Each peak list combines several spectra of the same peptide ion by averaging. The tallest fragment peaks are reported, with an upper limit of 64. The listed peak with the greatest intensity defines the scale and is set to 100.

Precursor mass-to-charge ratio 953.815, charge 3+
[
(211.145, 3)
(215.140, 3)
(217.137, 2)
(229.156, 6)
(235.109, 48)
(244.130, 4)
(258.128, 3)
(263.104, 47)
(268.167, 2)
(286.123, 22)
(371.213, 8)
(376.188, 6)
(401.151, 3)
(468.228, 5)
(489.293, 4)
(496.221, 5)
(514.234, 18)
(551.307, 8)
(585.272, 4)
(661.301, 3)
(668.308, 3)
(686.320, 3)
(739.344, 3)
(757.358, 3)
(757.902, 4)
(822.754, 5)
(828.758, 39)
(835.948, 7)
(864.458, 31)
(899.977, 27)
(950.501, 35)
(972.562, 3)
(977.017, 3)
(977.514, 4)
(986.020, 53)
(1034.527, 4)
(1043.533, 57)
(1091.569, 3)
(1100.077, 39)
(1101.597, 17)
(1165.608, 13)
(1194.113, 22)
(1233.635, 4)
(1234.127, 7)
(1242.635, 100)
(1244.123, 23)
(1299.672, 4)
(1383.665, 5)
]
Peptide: DFLPGMLDATAGGVVQADEQLLESARR
Certainty: almost certain, 99%
Other possibilities: n/a
Mods: none | Formula: C122H199N35O42S | Protein match: Uncharacterized Nudix hydrolase YfcD (yfcD, P65556) | Position in protein: 61-87 | Taxon: Escherichia coli | Order not fixed by the main ion series: D1-F2, G5-M6, G13-V14, V15-D18, Q20-E23, S24-R27
Peak assignments: y24²⁺ 1242.64; y20²⁺ 1043.53; y19²⁺ 986.02; a2 235.11; b2 263.10; y24³⁺ 828.76; y21²⁺ 1100.08; y18²⁺ 950.50; y16²⁺ 864.46; y17²⁺ 899.98; y23²⁺ 1194.11; internal-PGM 286.12; internal-PGMLD 514.23; y9 1101.60; y9²⁺ 551.31; y24-NH3²⁺ 1234.13; y15²⁺ 835.95; b3 376.19; y24-H2O²⁺ 1233.64; y20-H2O²⁺ 1034.53; y13²⁺ 757.90; y4 489.29; internal-ATA 244.13; y19-NH3²⁺ 977.51; internal-PGMLDA 585.27; internal-LP 211.15; b6 661.30; y21-NH3²⁺ 1091.57; y8 972.56; y19-H2O²⁺ 977.02; internal-LPG 268.17

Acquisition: Organism(s): Escherichia coli. Peptide fragmentation: HCD.